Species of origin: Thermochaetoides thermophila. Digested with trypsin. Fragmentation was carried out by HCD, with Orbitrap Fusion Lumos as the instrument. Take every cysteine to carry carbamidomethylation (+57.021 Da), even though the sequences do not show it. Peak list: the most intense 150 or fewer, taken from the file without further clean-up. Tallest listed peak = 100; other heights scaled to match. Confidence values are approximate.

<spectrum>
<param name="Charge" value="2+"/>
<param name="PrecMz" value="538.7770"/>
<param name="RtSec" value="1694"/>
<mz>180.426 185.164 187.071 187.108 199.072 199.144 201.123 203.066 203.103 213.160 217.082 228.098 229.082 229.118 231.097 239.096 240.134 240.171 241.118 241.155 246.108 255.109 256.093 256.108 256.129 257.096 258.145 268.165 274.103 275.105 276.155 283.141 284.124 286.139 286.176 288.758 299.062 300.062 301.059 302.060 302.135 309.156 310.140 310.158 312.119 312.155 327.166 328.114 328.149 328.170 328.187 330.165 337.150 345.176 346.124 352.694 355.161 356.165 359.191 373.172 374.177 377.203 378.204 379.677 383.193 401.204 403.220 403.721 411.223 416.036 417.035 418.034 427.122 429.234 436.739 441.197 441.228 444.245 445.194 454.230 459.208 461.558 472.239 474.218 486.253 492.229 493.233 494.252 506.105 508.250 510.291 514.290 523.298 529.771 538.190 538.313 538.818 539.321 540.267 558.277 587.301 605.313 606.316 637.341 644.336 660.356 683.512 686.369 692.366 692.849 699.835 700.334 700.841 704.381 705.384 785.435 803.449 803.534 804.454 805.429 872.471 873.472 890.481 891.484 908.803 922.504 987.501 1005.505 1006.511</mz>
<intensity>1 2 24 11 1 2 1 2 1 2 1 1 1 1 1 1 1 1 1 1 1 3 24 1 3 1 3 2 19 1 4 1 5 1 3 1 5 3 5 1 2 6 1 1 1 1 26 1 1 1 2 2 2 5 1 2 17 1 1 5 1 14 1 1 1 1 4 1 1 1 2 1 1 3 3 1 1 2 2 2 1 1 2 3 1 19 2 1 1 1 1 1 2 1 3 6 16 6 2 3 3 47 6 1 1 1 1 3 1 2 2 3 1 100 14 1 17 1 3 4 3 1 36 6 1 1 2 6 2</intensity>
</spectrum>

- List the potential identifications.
  ADSVVLDTEK (prob. 0.99)

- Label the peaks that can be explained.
  704.381 y6, 605.313 y5, 890.481 y8, 187.071 b2, 256.093 b3-H2O, 274.103 b3, 492.229 y4, 355.161 b4-H2O, 803.449 y7, 705.384 y6 M+1, 377.203 y3, 187.108 internal SV, 606.316 y5 M+1, 891.484 y8 M+1, 1005.505 y9, 373.172 b4, 284.124 internal DSV-H2O, 345.176 a4, 276.155 y2, 872.471 y8-H2O, 686.369 y6-H2O, 258.145 y2-H2O, 804.454 y7 M+1, 587.301 y5-H2O, 286.176 internal SVV, 436.739 y8-H2O 2+, 474.218 y4-H2O, 429.234 internal VLDT, 302.135 internal DSV, 203.066 internal DS, 352.694 y6 2+, 328.187 internal VLD, 185.164 internal VL-CO, 454.230 b5-H2O, 330.165 internal LDT, 1006.511 y9 M+1, 199.144 internal VV, 213.160 internal VL, 444.245 a5, 472.239 b5, 493.233 y4 M+1, 268.165 internal SVV-H2O, 987.501 y9-H2O, 529.771 precursor-H2O 2+, 378.204 y3 M+1, 328.114 internal DTE-H2O, 873.472 y8-H2O M+1, 459.208 internal LDTE, 494.252 y9-H2O 2+, 401.204 internal DSVV, 203.103 internal TE-CO, 257.096 b3-H2O M+1, 231.097 internal TE, 275.105 b3 M+1, 359.191 y3-H2O, 229.118 internal LD, 356.165 b4-H2O M+1, 217.082 internal DT, 199.072 internal DT-H2O, 312.155 internal LDT-H2O, 785.435 y7-H2O, 346.124 internal DTE, 201.123 internal LD-CO, 246.108 a3, 374.177 b4 M+1